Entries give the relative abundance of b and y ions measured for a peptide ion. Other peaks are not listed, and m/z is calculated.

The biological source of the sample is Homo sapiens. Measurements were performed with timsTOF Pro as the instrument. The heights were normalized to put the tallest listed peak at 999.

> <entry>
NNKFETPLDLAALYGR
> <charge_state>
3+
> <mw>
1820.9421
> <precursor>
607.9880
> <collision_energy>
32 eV
mass;Relative intensity;Ion
395.204;676;y3
496.282;601;y9^2+
508.288;856;y4
579.325;563;y5
622.320;616;b11^2+
633.299;488;b5
650.362;999;y6
734.347;556;b6
763.446;871;y7
824.422;233;b15^2+
831.400;466;b7
878.473;639;y8
1059.510;225;b9

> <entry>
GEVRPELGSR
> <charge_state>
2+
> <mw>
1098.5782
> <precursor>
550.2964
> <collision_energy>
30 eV
mass;Relative intensity;Ion
262.151;580;y2
319.172;510;y3
432.257;126;y4
442.241;594;b4
561.299;755;y5
658.352;999;y6
668.336;461;b6
781.420;776;b7
838.442;873;b8
925.474;314;b9

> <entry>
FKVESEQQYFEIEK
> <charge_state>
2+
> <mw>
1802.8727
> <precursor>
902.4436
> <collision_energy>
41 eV
mass;Relative intensity;Ion
276.155;818;y2
276.171;999;b2
375.239;865;b3
389.239;661;y3
504.282;393;b4
591.314;771;b5
665.350;574;y5
720.356;559;b6
828.414;456;y6
976.473;244;b8
1084.531;527;y8
1139.537;684;b9
1300.606;464;y10
1415.648;244;b11
1429.648;338;y11
1528.732;747;b12

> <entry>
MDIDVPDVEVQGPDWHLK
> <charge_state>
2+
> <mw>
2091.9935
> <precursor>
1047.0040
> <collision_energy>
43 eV
mass;Relative intensity;Ion
360.159;716;b3
475.186;999;b4
574.254;486;b5
795.415;858;y6
885.402;716;b8
1014.445;521;b9
1208.606;822;y10
1519.754;292;y13

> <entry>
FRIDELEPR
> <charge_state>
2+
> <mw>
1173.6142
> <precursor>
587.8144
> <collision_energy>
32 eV
mass;Relative intensity;Ion
272.172;66;y2
532.288;562;b4
643.341;999;y5
661.330;742;b5
758.368;532;y6
774.414;317;b6
871.452;598;y7
903.457;323;b7

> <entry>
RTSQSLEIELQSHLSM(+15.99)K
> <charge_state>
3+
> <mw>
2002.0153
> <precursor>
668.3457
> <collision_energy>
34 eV
mass;Relative intensity;Ion
345.188;462;b3
381.180;393;y3
458.248;578;b8^2+
494.264;920;y4
522.770;481;b9^2+
544.774;731;y9^2+
560.279;657;b5
579.312;328;b10^2+
601.316;578;y10^2+
631.323;259;y5
673.363;384;b6
718.355;305;y6
755.386;379;b13^2+
802.405;999;b7
811.928;180;b14^2+
846.414;278;y7
915.489;453;b8
959.498;291;y8
1044.532;365;b9
1088.541;166;y9
1157.616;430;b10
1201.625;430;y10
1285.675;379;b11
1330.667;240;y11
1372.707;116;b12

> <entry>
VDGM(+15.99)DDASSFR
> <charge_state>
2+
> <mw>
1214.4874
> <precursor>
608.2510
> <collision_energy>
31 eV
mass;Relative intensity;Ion
272.124;419;b3
322.187;301;y2
409.219;360;y3
496.251;124;y4
534.186;446;b5
567.289;398;y5
682.315;526;y6
797.342;999;y7
944.378;387;y8
1001.399;290;y9
1116.426;414;y10

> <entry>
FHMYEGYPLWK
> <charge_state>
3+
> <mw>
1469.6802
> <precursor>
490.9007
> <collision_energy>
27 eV
mass;Relative intensity;Ion
285.135;999;b2
416.175;702;b3
446.276;751;y3
543.329;611;y4
579.238;347;b4
708.281;726;b5
765.302;272;b6

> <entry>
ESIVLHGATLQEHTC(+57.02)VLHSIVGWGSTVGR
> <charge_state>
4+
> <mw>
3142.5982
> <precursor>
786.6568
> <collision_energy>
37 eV
mass;Relative intensity;Ion
429.234;525;b4
454.745;852;b9^2+
576.310;295;y6
628.331;672;y12^2+
679.377;551;b6
736.399;954;b7
762.389;596;y7
819.411;608;y8
888.441;378;b16^2+
918.479;378;y9
933.476;999;y17^2+
1057.028;147;b19^2+
1191.615;269;b22^2+

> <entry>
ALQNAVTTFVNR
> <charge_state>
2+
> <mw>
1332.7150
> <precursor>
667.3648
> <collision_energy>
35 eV
mass;Relative intensity;Ion
289.162;848;y2
388.230;101;y3
427.230;287;b4
498.267;550;b5
535.299;349;y4
636.346;902;y5
698.383;225;b7
737.394;941;y6
799.431;349;b8
836.462;511;y7
907.500;523;y8
946.499;298;b9
1021.543;999;y9

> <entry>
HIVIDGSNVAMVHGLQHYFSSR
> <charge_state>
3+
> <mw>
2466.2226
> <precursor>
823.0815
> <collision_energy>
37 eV
mass;Relative intensity;Ion
251.150;999;b2
350.219;767;b3
463.303;535;b4
496.251;488;y4
578.330;595;b5
659.315;476;y5
772.406;399;b15^2+
796.374;440;y6
836.426;250;b8
873.431;773;y15^2+
904.965;535;b17^2+
1002.971;458;y18^2+
1006.532;571;b10
1037.516;333;y8
1059.513;642;y19^2+
1060.031;708;b19^2+
1094.538;511;y9
1109.047;380;y20^2+
1231.597;274;y10
1330.665;214;y11

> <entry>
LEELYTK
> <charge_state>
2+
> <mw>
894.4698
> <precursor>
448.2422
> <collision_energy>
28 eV
mass;Relative intensity;Ion
243.134;472;b2
248.160;366;y2
372.177;999;b3
411.224;710;y3
524.308;500;y4
653.350;205;y5
782.393;943;y6

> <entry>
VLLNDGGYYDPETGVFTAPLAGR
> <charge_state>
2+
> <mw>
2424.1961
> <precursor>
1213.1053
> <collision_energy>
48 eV
mass;Relative intensity;Ion
303.178;439;y3
326.244;192;b3
513.314;999;y5
555.314;302;b5
584.352;221;y6
669.357;428;b7
685.399;199;y7
832.420;221;b8
832.468;641;y8
988.557;262;y10
995.483;206;b9
1089.605;236;y11
1110.510;85;b10
1315.700;335;y13
1430.727;92;y14
1593.743;173;b15

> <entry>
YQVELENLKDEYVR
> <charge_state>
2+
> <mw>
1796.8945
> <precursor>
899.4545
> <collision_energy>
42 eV
mass;Relative intensity;Ion
391.198;944;b3
437.251;823;y3
520.240;999;b4
681.320;626;y5
1036.542;406;y8
1165.585;911;y9
1361.658;450;b11
1407.711;692;y11